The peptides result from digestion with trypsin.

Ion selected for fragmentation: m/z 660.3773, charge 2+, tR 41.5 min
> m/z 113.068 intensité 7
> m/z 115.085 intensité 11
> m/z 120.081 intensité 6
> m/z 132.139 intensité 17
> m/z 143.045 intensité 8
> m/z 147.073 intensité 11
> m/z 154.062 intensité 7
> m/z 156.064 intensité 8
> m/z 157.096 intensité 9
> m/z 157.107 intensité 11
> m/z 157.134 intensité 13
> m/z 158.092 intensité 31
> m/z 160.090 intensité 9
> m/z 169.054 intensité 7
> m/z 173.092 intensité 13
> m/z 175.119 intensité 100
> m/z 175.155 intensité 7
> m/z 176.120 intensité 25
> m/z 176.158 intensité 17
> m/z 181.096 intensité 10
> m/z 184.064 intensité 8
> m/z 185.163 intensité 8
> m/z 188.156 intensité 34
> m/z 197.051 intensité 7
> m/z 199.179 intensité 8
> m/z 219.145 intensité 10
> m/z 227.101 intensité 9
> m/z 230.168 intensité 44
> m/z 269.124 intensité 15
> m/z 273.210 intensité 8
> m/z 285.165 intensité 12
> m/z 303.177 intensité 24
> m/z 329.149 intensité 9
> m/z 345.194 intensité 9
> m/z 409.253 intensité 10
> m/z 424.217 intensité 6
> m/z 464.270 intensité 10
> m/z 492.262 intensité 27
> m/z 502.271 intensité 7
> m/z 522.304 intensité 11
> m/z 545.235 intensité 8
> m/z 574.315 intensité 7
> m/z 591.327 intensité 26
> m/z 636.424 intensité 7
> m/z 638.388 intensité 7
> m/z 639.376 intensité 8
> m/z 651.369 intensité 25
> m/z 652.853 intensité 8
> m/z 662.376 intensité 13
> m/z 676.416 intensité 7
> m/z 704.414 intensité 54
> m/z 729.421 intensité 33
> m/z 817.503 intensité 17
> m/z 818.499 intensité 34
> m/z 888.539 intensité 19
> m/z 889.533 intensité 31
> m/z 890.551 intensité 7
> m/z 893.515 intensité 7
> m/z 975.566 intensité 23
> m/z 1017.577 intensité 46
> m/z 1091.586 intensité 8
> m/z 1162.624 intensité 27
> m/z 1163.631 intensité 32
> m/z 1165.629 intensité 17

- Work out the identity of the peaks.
  imm. F = 120.081, y1-H2O = 157.107, y1-NH3 = 158.092, y1 = 175.119, y1 iso1 = 176.120, intact tag = 230.168, y2-H2O = 285.165, y2 = 303.177, b1 = 345.194, a2 = 464.270, b2 = 492.262, b3 = 591.327, precursor-H2O++ = 651.369, a4 = 676.416, b4 = 704.414, y6 = 729.421, b5 = 817.503, b6 = 888.539, y8 = 975.566, b7 = 1017.577

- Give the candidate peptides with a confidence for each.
    (+229.16)-DFVLLAEQR	near certain, 99%